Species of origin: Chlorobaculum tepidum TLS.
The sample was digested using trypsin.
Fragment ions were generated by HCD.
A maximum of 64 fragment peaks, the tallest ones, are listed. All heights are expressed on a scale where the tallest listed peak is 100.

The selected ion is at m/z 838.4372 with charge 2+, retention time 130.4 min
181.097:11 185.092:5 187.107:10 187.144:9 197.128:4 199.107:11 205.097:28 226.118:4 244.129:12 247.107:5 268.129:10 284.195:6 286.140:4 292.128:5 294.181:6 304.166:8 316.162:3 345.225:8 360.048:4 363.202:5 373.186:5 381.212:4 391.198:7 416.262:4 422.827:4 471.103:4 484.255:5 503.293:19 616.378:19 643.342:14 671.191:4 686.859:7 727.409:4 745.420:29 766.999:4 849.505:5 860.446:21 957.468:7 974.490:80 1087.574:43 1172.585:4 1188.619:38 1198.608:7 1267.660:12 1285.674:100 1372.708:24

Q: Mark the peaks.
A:
y3 345.225
y4 416.262
y5 503.293
y6 616.378
y7 745.420
y8 860.446
y9 974.490
y10 1087.574
y11 1188.619
y12 1285.674
y12++ 643.342
y13 1372.708
y13++ 686.859
b2 205.097
b3 304.166
b4 391.198
y7-H2O 727.409
y9-NH3 957.468
y12-H2O 1267.660
b4-H2O 373.186
a4 363.202
int. PT-H2O 181.097
int. SP 185.092
int. VS 187.107
int. PT 199.107
int. GVS-H2O 226.118
int. GVS 244.129
int. SPT-H2O 268.129
int. SPT 286.140

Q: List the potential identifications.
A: FGVSPTINDELSAGLR (confident)

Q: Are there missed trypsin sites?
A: None present.